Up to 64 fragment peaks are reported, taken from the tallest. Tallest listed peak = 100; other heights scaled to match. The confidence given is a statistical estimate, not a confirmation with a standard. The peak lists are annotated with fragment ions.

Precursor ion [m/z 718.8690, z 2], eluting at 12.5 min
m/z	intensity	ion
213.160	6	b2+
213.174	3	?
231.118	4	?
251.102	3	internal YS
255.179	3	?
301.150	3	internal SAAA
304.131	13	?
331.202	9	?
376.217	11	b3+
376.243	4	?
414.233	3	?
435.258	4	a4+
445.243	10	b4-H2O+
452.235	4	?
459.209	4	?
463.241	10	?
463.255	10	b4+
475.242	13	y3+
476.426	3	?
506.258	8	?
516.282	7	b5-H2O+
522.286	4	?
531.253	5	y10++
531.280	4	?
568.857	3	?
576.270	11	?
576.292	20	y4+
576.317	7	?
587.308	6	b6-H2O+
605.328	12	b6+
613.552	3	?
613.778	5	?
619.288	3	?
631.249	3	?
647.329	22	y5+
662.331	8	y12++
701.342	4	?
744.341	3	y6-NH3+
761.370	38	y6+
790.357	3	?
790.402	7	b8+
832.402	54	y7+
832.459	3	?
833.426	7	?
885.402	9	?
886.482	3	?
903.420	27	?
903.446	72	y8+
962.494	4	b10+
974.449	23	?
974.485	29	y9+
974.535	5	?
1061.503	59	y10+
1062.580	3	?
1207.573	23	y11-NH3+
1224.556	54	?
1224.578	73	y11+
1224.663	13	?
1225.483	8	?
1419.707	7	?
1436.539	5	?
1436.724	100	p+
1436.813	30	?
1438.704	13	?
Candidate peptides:
- LVYSAAANATHYR (confidence 0.99)
PTMs: none; Calculated mass: 1435.7208 Da; Explained intensity: 65%; Bond coverage: 10 of 12; Species: Oryza sativa; Measured neutral mass: 1435.723 Da

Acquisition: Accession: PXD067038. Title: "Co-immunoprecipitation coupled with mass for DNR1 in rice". The specimen is from Oryza sativa. The study seeks protein interactors of DNR1, a rice factor regulating nitrogen use efficiency. DNR1-Flag was immunoprecipitated from transgenic rice lines and co-purified proteins were identified by mass spectrometry. Experimental condition: strain: Zhonghua 11; genotype: pAct::DNR1-Flag transgenic; treatment: anti-Flag co-immunoprecipitation of DNR1-Flag; extract: anti-Flag immunoprecipitate, gel band. Digest: trypsin. MS instrument: autoflex | fragmentation: CID.